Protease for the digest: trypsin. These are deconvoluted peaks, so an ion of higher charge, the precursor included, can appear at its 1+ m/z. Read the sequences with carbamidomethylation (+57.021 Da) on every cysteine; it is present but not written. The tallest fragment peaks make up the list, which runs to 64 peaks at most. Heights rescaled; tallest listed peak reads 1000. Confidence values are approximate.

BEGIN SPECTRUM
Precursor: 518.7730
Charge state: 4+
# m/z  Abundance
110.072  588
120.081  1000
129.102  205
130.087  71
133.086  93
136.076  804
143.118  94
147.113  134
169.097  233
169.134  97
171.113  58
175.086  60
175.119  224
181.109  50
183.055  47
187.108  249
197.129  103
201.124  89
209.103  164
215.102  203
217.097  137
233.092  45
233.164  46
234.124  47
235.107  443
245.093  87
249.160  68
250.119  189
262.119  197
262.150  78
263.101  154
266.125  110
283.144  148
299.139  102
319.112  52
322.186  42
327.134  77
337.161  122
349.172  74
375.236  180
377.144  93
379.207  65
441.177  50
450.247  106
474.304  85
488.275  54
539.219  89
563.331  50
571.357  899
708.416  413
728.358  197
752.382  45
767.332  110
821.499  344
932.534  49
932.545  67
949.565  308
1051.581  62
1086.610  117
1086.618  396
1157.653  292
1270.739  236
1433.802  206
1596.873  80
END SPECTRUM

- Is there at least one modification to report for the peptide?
  No reportable modification.

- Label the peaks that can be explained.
  120.081 is imm. F | 571.357 is y5 | 136.076 is imm. Y | 110.072 is imm. H | 235.107 is internal DF-CO | 708.416 is y6 | 1086.618 is y9 | 821.499 is y7 | 949.565 is y8 | 1157.653 is y10 | 187.108 is a2 | 1270.739 is y11 | 175.119 is y1 | 1433.802 is y12 | 215.102 is b2 | 262.119 is internal FN | 375.236 is y3 | 209.103 is internal AH | 263.101 is internal DF | 337.161 is internal AHQ | 266.125 is internal HQ | 450.247 is internal LAHQ | 197.129 is internal PV | 299.139 is internal YY-CO | 169.134 is internal PV-CO | 377.144 is internal DFN | 201.124 is internal IS | 474.304 is y4 | 1596.873 is y13 | 262.150 is y2 | 327.134 is internal YY | 379.207 is internal HQL | 441.177 is internal NYY | 181.109 is internal AH-CO | 932.534 is y8-NH3 | 234.124 is internal FN-CO | 322.186 is internal LAH

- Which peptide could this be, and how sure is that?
  VDFNYYLAHQLHPVISR [confident, 99%]

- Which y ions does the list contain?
  y1, y2, y3, y4, y5, y6, y7, y8, y9, y10, y11, y12 and y13.

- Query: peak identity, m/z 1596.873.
  The m/z 1596.873 peak is y13, meaning the last 13 residues (YYLAHQLHPVISR), charge 1+.

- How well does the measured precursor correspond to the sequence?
  Calculation gives m/z 518.7733, hence an error of -0.5 ppm.

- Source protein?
  DNA polymerase (LOC118262491, A0A9R0CUN2, Spodoptera frugiperda), residues 1230 to 1246 (other genes whose proteins hold it: 1).